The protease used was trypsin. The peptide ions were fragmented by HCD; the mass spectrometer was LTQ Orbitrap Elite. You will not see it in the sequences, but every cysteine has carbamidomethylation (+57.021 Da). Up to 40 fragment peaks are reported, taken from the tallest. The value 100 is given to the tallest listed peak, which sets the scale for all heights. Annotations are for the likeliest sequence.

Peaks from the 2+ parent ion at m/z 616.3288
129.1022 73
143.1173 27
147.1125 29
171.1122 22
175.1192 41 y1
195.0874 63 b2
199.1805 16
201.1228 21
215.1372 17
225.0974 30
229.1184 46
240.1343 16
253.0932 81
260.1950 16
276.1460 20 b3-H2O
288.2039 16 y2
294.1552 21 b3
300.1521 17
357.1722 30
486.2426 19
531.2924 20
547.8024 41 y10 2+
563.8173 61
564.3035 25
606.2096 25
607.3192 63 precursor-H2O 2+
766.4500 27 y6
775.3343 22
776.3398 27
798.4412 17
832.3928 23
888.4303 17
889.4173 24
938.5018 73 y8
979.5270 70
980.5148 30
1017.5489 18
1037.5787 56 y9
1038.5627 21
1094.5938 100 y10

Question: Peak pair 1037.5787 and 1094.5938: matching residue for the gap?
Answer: The distance between the peaks is 57.0151, which fits the residue mass of glycine (G), 57.0215.

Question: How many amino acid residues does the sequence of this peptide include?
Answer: Length: 11 residues.

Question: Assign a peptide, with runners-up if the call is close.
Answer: HGVGDEHIVLR, secure, 99%

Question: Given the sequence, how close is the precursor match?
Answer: Since the calculated m/z is 616.3307, the error works out to -3.1 ppm.